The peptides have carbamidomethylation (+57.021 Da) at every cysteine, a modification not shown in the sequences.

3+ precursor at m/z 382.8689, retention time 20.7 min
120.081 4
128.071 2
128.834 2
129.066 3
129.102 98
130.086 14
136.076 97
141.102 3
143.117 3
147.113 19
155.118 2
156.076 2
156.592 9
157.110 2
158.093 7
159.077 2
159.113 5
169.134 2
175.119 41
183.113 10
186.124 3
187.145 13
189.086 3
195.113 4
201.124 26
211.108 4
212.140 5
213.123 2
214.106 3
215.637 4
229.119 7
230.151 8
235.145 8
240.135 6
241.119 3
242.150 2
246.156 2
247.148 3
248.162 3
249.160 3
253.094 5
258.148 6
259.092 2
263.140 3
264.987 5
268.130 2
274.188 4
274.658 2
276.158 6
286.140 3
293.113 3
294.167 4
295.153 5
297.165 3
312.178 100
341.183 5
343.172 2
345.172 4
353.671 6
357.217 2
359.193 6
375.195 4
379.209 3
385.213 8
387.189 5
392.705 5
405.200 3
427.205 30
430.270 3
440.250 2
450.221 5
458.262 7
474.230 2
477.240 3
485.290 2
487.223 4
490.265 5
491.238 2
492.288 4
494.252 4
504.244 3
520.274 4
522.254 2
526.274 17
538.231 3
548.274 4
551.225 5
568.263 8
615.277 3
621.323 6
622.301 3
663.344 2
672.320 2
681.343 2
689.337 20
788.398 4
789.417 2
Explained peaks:
y1: 175.119
y2: 312.178
y2++: 156.592
y3: 427.205
y3++: 214.106
y4: 526.274
y5: 689.337
y5++: 345.172
y6: 788.398
b2: 230.151
b3: 359.193
b4: 458.262
b5: 621.323
y1-H2O: 157.110
y1-NH3: 158.093
y2-H2O: 294.167
y2-NH3: 295.153
y7-H2O++: 450.221
b2-H2O: 212.140
b2-NH3: 213.123
b3-H2O: 341.183
b4-H2O: 440.250
internal EV-CO: 201.124
internal EV-H2O: 211.108
internal EV: 229.119
internal VY-CO: 235.145
internal DH: 253.094
internal VY: 263.140
internal KEVY: 520.274
imm. Y: 136.076
Possible sequences:
1. TKEVYVDHR | 98%
Mods: none
Molecular formula: C50H79N15O16
Precursor error: +1.7 ppm
Intensity explained: 55%
Backbone bonds with an ion: 7 of 8
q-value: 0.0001
Protein: K Homology domain-containing protein (A0A8R2QUL6)
Protein's organism: Bombyx mori
Stretches of unproven order: T1-K2

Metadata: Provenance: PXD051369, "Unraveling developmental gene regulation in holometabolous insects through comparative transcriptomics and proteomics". The sample material stems from Bombyx mori. The sample: material: whole animal; time: egg, freshly laid (white); stage: egg. Proteolysis: trypsin. The mass spectrometer used was Orbitrap Exploris 480, with HCD as the fragmentation method.